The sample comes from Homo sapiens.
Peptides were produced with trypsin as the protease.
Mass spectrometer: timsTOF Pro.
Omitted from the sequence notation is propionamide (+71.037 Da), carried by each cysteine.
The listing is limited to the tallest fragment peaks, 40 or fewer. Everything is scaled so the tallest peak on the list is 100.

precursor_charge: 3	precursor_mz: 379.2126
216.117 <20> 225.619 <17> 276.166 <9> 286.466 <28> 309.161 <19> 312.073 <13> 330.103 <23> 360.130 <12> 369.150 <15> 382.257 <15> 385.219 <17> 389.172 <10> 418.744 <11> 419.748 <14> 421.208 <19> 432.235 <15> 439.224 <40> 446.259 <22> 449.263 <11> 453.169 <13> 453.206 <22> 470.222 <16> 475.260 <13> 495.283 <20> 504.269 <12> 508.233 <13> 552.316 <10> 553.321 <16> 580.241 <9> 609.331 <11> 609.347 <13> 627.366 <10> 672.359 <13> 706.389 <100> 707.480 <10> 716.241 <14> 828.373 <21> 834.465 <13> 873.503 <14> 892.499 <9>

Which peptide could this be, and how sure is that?
FPGKPGIYTR
Match confidence: 99%

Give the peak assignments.
m/z 276.166: y2
m/z 439.224: y3
m/z 446.259: y8++
m/z 552.316: y4
m/z 609.331: y5
m/z 706.389: y6
m/z 873.503: y8-H2O

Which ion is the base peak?
What appears at m/z 706.389 is y6, namely the last 6 residues (PGIYTR), charge 1+.

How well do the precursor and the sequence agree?
Error in ppm: -2.3 (calculated m/z 379.2135).

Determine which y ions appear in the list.
y2, y3, y4, y5, y6 and y8.

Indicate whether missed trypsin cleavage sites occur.
No, none.